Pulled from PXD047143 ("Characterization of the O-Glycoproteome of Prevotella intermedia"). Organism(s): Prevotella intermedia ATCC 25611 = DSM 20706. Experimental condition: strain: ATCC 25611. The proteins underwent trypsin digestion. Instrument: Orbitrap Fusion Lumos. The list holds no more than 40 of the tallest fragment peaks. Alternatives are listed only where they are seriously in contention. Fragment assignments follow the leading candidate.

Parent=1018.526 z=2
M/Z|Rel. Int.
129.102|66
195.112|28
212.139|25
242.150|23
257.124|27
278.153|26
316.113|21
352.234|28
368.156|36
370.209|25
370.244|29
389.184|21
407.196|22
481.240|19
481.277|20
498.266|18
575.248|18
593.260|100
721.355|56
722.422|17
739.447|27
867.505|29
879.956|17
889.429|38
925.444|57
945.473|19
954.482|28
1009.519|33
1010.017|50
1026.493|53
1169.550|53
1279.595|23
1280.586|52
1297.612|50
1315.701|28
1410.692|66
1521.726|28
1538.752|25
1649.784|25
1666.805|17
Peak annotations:
y2 278.153
y3 407.196
y5 593.260
y6 721.355
y8 925.444
y9 1026.493
y10 1169.550
y11 1297.612
y12 1410.692
y13 1538.752
y14 1666.805
y16^2 954.482
b3 370.244
b6 739.447
b7 867.505
b11 1315.701
b15^2 879.956
b16^2 945.473
y1-18 129.102
y3-18 389.184
y5-18 575.248
y11-18 1279.595
y11-17 1280.586
y13-17 1521.726
y14-17 1649.784
y15-17^2 889.429
b3-18 352.234
b4-17 481.277
b6-17 722.422
precursor-18^2 1009.519
precursor-17^2 1010.017
int LQ 242.150
int QQ 257.124
int GEE 316.113
int LQQ 370.209
int LQQQ 498.266
First choice: KLQQQLQE[Methyl]TGFKGEEMK - 90%
Bond coverage: 13 of 16
Observed mass: 2035.037 Da
Residues whose order the peaks leave open: L2-Q3, G10-F11, G13-E14